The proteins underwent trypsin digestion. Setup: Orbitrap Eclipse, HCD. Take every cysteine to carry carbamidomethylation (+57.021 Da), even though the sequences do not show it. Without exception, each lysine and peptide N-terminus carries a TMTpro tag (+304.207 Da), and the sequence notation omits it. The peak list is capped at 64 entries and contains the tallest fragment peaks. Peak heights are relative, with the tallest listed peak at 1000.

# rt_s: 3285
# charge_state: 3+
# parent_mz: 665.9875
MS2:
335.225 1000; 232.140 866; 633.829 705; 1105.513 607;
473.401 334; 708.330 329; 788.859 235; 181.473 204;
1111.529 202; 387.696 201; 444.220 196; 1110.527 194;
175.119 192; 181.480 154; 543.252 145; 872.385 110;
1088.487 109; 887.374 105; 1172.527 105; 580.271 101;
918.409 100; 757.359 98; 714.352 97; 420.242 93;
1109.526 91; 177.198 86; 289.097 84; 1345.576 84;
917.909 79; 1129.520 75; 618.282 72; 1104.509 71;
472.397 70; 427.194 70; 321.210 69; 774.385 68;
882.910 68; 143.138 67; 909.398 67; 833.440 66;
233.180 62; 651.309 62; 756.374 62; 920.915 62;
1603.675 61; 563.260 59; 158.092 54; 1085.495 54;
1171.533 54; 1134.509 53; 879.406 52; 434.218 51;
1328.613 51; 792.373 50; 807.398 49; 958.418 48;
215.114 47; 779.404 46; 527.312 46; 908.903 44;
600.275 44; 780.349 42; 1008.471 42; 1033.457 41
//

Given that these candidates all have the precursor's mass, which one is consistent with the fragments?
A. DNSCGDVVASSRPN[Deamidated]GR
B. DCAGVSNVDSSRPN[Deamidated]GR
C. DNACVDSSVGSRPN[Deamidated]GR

B, which is DCAGVSNVDSSRPN[Deamidated]GR. The b and y ions that match come to 8 for A, 13 for B and 6 for C.

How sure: high
Fragment ions: 175.119 y1, 232.140 y2, 444.220 y4, 774.385 y7, 387.696 y7^2, 788.859 y15^2, 420.242 b1, 580.271 b2, 651.309 b3, 708.330 b4, 807.398 b5, 1008.471 b7, 882.910 b14^2, 158.092 y1-NH3, 215.114 y2-NH3, 427.194 y4-NH3, 756.374 y7-H2O, 757.359 y7-NH3, 872.385 y8-NH3, 1085.495 y10-NH3, 543.252 y10-NH3^2, 1172.527 y11-NH3, 1328.613 y13-NH3, 780.349 y15-NH3^2, 779.404 a5, 289.097 CAG internal